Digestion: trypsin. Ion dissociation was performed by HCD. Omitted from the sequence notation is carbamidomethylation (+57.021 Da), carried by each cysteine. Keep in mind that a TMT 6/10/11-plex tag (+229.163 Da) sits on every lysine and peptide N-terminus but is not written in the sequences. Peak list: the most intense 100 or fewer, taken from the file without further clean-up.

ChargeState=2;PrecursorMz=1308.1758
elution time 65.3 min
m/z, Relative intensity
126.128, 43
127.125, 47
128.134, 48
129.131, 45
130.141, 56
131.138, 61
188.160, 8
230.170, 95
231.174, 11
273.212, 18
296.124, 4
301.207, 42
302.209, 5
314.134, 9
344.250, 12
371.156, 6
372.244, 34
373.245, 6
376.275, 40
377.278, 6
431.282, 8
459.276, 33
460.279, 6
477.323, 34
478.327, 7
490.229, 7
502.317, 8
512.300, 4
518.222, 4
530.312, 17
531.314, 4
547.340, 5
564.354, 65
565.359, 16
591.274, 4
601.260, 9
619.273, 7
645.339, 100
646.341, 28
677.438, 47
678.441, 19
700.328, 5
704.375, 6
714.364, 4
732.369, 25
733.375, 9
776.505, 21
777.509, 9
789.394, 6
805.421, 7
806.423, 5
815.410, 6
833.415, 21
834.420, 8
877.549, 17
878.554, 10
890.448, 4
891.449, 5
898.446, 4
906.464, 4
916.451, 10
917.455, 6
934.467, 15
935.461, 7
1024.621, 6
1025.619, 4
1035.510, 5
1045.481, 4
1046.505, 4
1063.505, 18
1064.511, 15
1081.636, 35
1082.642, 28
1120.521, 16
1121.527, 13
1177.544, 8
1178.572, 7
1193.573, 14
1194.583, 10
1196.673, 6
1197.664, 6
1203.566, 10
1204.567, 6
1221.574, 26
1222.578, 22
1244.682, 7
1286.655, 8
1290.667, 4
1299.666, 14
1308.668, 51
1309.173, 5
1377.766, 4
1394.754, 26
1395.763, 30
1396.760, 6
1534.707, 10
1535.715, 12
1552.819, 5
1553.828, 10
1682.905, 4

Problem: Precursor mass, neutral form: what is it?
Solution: Taking the proton mass 1.00728 off the m/z and then multiplying by 2 gives 2614.337 Da.

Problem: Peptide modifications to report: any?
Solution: No reportable modification.

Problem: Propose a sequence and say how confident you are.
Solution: AASADSTTEGTPTDGFTVLSTK
Confidence: secure, 99%
Other possibilities: none close

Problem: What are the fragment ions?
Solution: b5+ 645.339, whole tag 230.170, y3+ 564.354, reporter ion 131.138, reporter ion 130.141, reporter ion 128.134, y4+ 677.438, reporter ion 127.125, reporter ion 129.131, reporter ion 126.128, b1+ 301.207, y1+ 376.275, y8+ 1081.636, y2+ 477.323, b2+ 372.244, b3+ 459.276, y11+ 13C 1395.763, b5+ 13C 646.341, y8+ 13C 1082.642, y11+ 1394.754, b11+ 1221.574, b6+ 732.369, b11+ 13C 1222.578, y5+ 776.505, b7+ 833.415, y4+ 13C 678.441, b9+ 1063.505, a1+ 273.212, y6+ 877.549, b4+ 530.312, b10+ 1120.521, y3+ 13C 565.359, b8+ 934.467, b9+ 13C 1064.511, precursor-NH3++ 1299.666, b10+ 13C 1121.527, b14+ 13C 1535.715, a2+ 344.250, whole tag 13C 231.174, b8-H2O+ 916.451, b11-H2O+ 1203.566, b14+ 1534.707, y13+ 13C 1553.828, y6+ 13C 878.554, internal PTD 314.134, y5+ 13C 777.509, b6+ 13C 733.375, a4+ 502.317, a3+ 431.282, b7+ 13C 834.420, a7+ 805.421, y2+ 13C 478.327, internal PTDGFT 619.273, b7-H2O+ 815.410, y11+ 13C2 1396.760, b11-H2O+ 13C 1204.567, y1+ 13C 377.278, b8-H2O+ 13C 917.455, y9+ 1196.673, b3+ 13C 460.279, a6+ 704.375, b2+ 13C 373.245, internal PTDG 371.156, y7+ 1024.621, a9+ 1035.510, y13+ 1552.819, b1+ 13C 302.209, a7+ 13C 806.423, y7+ 13C 1025.619, b4+ 13C 531.314, internal PTDGF 518.222, a8+ 906.464, internal PTD-H2O 296.124, b6-H2O+ 714.364, b4-H2O+ 512.300

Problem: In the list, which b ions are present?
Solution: b1, b2, b3, b4, b5, b6, b7, b8, b9, b10, b11 and b14.